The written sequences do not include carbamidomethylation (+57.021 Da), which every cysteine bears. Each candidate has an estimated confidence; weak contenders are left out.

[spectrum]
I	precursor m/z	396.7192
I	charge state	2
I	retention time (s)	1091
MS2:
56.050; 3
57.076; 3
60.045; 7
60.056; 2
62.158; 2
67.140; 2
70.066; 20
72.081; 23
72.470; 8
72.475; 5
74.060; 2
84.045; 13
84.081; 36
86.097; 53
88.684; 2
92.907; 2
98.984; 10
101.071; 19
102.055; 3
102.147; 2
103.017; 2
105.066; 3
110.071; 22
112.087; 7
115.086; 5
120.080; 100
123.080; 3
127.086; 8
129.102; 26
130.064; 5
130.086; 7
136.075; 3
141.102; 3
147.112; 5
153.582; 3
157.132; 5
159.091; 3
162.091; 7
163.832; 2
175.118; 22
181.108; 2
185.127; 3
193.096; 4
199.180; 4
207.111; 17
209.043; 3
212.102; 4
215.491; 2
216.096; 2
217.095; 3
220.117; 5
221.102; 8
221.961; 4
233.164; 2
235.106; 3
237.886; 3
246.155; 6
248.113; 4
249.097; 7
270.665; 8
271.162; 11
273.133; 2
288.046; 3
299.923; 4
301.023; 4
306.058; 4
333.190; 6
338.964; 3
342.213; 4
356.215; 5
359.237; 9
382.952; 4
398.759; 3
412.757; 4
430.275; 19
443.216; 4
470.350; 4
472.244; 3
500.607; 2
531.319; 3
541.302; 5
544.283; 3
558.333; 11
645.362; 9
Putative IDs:
- FSQALAR, 99%
Matched intensity: 45%
Source protein: DNA polymerase III subunit delta (holA, A0A0K2GJ29)
Location: 125-131
Precursor neutral mass: 791.424 Da
Peak labels: {"175.118": "y1", "246.155": "y2", "359.237": "y3", "430.275": "y4", "558.333": "y5", "645.362": "y6", "235.106": "b2", "342.213": "y3-NH3", "541.302": "y5-NH3", "217.095": "b2-H2O", "207.111": "a2", "60.045": "immonium S", "84.045": "immonium Q-NH3", "86.097": "immonium L/I", "101.071": "immonium Q", "112.087": "immonium R-NH3", "120.080": "immonium F"}

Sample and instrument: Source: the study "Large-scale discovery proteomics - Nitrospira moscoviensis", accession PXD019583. The material is from Nitrospira moscoviensis. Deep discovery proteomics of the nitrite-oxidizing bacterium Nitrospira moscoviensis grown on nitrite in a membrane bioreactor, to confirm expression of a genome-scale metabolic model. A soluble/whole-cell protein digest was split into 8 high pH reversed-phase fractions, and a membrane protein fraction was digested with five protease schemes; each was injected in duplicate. Experimental condition: run type: fraction series; strain: M-1; genome: NZ_CP011801.1; material: cells; medium: NOB mineral salts medium with nitrite; setting: membrane bioreactor, steady state; extract: soluble protein fraction, high pH reversed-phase fractionated; fraction: high pH fraction 4. Proteolytic enzyme: trypsin. MS/MS acquired on Q Exactive.